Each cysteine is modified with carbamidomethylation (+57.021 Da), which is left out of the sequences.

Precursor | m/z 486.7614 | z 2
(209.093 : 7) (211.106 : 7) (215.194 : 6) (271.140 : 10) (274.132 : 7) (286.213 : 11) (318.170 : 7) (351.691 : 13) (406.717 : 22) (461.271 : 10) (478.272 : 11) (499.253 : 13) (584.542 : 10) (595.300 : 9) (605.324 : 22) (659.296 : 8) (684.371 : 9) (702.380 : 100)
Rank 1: AAQPGSGK[+72.0211]GK (0.40); alternatively other (0.60)
Peak labels: y(4) at 461.271 | y(6) at 605.324 | y(7) at 702.380 | y(7) 2+ at 351.691 | b(3) at 271.140 | y(7)-H2O at 684.371 | y(8)-H2O 2+ at 406.717 | internal PGSGK[+72.0211] at 499.253

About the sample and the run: Source organism: Homo sapiens. Conditions of this sample: strain: HepG2; material: cells; health: hepatoblastoma; genotype: wild type; extract: lysine lactylation peptide enrichment (pan anti-Kla). Digestion was done with trypsin. Instrument: Q Exactive HF, HCD.